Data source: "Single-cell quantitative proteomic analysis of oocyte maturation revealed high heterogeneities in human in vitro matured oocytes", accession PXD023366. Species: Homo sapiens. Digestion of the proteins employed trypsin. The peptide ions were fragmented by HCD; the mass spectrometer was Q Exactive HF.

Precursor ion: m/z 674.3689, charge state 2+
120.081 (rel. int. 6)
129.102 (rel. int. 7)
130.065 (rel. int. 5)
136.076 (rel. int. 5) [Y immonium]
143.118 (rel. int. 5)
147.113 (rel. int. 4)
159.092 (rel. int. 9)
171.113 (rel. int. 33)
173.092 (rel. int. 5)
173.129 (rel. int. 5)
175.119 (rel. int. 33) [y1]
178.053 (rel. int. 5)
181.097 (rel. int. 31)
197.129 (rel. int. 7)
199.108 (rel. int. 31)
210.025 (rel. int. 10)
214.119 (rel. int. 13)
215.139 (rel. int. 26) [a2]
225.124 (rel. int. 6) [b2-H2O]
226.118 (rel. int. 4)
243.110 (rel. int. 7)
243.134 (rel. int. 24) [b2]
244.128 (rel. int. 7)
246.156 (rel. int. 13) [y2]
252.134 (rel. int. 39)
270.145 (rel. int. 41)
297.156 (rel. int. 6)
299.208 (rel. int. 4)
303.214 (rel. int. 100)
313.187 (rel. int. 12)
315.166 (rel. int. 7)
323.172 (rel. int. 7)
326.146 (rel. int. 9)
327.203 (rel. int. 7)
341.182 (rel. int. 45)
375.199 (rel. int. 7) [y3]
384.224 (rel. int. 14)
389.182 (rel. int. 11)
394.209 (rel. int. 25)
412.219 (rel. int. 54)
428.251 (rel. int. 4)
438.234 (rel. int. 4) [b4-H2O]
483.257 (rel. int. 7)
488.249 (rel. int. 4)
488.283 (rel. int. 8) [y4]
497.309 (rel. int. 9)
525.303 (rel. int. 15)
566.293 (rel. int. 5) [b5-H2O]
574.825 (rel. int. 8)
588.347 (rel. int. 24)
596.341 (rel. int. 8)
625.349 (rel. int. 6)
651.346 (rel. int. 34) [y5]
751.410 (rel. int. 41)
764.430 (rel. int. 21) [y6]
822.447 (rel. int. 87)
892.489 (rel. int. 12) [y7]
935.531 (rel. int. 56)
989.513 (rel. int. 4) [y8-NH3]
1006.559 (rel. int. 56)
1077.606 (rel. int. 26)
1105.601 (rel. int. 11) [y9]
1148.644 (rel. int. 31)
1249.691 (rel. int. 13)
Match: ELVNQIYLEAR 0.99
Modified residues: none
Chemical formula: C60H98N16O19
Explained intensity: 18%
Cleavages seen: 8 of 10
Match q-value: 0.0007
Protein: Probable ATP-dependent RNA helicase DDX4 (DDX4, Q9NQI0)
Residues: 376-386
Taxon: Homo sapiens
Precursor neutral mass: 1346.723 Da